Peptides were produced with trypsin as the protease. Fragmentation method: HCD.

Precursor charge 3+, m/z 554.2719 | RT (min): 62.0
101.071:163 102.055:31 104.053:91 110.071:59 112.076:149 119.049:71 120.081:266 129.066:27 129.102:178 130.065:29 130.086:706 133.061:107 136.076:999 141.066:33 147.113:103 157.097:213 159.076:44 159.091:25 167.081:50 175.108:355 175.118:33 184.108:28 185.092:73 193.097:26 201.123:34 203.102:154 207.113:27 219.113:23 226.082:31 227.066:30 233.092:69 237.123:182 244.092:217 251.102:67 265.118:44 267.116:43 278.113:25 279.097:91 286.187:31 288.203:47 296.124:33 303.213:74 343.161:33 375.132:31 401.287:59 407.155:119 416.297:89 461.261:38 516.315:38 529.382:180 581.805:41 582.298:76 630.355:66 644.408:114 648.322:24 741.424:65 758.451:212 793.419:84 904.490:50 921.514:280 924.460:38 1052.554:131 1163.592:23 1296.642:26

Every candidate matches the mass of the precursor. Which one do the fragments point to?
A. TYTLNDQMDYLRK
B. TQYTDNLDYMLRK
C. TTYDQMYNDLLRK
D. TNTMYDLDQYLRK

Final answer: C, TTYDQMYNDLLRK.

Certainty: 99%
Fragment annotation:
147.113  y1
303.213  y2
416.297  y3
529.382  y4
644.408  y5
758.451  y6
921.514  y7
461.261  y7²⁺
1052.554  y8
648.322  y10²⁺
203.102  b2
129.102  y1-H2O
130.086  y1-NH3
286.187  y2-NH3
741.424  y6-NH3
904.490  y7-NH3
1163.592  y9-NH3
581.805  y9-H2O²⁺
582.298  y9-NH3²⁺
185.092  b2-H2O
175.108  a2
237.123  internal TY-CO
244.092  internal DQ
251.102  internal YD-CO
265.118  internal TY
278.113  internal YN
279.097  internal YD
343.161  internal NDL
375.132  internal DQM
407.155  internal YDQ
101.071  immonium Q
104.053  immonium M
136.076  immonium Y